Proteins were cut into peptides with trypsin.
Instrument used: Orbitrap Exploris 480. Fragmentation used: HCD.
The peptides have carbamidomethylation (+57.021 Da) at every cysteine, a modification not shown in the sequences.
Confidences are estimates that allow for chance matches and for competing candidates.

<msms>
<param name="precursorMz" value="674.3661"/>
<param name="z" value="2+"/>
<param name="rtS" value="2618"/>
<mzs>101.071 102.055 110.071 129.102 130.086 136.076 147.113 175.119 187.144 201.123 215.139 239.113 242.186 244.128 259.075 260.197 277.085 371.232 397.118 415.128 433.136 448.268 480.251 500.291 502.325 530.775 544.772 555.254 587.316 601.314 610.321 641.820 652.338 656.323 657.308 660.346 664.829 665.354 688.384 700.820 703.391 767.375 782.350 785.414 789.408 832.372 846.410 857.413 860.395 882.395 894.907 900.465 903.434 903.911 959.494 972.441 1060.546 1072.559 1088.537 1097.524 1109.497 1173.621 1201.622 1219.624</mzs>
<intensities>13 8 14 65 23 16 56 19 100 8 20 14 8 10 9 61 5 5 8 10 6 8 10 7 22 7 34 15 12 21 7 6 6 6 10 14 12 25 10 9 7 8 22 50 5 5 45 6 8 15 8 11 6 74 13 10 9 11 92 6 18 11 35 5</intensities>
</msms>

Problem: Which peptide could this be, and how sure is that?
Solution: YKRPDADLELK
Confidence: very strong, 99%

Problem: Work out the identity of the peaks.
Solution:
102.055,imm. E
129.102,y(1)-H2O
130.086,y(1)-NH3
136.076,imm. Y
147.113,y(1)
242.186,y(2)-H2O
260.197,y(2)
371.232,y(3)-H2O
448.268,b(3)
480.251,b(8)^2+
502.325,y(4)
544.772,b(9)^2+
601.314,b(10)^2+
660.346,b(5)
688.384,y(6)
846.410,b(7)
900.465,y(8)
959.494,b(8)
1060.546,a(9)
1088.537,b(9)
1173.621,a(10)
1201.622,b(10)

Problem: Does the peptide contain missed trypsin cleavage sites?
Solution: n = 1; after K2.